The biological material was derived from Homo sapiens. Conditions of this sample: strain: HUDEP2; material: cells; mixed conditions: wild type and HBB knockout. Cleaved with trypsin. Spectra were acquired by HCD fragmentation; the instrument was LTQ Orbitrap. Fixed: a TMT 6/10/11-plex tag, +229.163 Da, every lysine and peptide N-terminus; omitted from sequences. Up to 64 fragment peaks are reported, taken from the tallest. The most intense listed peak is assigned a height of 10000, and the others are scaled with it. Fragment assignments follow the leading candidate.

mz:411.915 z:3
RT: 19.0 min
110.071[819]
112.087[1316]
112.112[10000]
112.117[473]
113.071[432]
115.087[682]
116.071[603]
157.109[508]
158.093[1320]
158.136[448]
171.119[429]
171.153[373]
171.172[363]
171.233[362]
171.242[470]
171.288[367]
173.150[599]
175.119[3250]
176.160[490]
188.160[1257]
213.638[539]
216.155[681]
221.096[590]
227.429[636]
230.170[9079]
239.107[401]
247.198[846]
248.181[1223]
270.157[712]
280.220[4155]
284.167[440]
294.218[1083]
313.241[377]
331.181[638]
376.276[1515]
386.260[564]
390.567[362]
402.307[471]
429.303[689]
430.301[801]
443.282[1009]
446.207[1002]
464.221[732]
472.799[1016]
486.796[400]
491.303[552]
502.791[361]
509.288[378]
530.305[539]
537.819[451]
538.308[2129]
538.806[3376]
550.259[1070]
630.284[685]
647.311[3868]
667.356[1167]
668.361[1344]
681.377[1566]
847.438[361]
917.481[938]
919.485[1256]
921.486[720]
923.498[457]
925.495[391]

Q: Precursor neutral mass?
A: The expression (m/z − 1.00728) × 3 evaluates to 1232.723 Da.

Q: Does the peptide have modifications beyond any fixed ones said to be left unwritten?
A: No, none.

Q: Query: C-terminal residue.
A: Arginine, symbol R.

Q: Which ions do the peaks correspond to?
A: 230.170 (cleaved tag), 647.311 (y7), 175.119 (y1), 158.093 (y1-NH3), 112.087 (imm. R-NH3), 294.218 (b1++), 550.259 (y6), 443.282 (b5++), 630.284 (y7-NH3), 386.260 (b3++), 157.109 (y1-H2O), 486.796 (b6++)

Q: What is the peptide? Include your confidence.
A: KPSGGSSR
Estimated probability: 99%
Alternative assignments: nothing close

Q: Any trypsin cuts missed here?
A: Missed sites: 0.

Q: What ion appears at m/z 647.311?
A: m/z 647.311 = y7; the last 7 residues (PSGGSSR), charge 1+.

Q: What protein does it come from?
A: General transcription factor IIF subunit 1 (GTF2F1, P35269), residues 375 to 382.

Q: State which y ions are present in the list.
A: y1, y6 and y7.